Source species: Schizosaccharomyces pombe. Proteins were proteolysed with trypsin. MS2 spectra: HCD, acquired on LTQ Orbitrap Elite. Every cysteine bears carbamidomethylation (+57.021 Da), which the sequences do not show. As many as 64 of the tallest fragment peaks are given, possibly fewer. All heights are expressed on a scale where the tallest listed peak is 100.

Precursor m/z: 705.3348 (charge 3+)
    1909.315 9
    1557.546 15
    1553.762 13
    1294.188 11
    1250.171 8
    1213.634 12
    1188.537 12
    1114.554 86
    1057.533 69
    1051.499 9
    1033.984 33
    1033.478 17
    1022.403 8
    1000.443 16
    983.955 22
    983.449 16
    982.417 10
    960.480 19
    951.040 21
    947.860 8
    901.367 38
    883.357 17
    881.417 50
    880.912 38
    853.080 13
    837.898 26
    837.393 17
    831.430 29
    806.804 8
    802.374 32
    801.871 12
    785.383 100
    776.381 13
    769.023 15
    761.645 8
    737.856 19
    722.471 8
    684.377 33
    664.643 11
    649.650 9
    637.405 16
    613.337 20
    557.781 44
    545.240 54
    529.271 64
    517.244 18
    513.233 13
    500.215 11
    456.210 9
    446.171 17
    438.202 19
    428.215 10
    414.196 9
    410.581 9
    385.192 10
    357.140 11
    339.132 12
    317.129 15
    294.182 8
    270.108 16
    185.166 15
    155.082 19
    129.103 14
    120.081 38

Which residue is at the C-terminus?
Lysine, symbol K.

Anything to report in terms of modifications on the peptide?
No.

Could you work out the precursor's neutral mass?
It comes to 2112.983 Da, via (m/z − 1.00728) × 3.

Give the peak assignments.
* 294.182 = y2
* 613.337 = y5
* 684.377 = y6
* 831.430 = y7
* 960.480 = y8
* 1057.533 = y9
* 529.271 = y9(2+)
* 1114.554 = y10
* 557.781 = y10(2+)
* 1213.634 = y11
* 785.383 = y15(2+)
* 317.129 = b3
* 446.171 = b4
* 545.240 = b5
* 901.367 = b9
* 1000.443 = b10
* 129.103 = y1-H2O
* 776.381 = y15-H2O(2+)
* 883.357 = b9-H2O
* 982.417 = b10-H2O
* 517.244 = a5
* 155.082 = internal PG
* 270.108 = internal PGD
* 357.140 = internal PGDS
* 414.196 = internal GQEV
* 456.210 = internal PGDSV
* 513.233 = internal PGDSVG
* 120.081 = Imm-F

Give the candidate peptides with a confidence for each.
1. MGQEVPGDSVGPEFAGYVFK (99%)

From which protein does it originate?
Small ribosomal subunit protein eS6B (rps602, Q9C0Z7), residues 32 to 51; the same sequence is also encoded elsewhere (other genes: 1).

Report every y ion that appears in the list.
y2, y5, y6, y7, y8, y9, y10, y11 and y15.

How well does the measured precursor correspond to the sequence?
Theoretical m/z 705.3348; mass error 0.0 ppm.

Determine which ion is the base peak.
The peak at m/z 785.383 is y15(2+): the last 15 residues (PGDSVGPEFAGYVFK), charge 2+.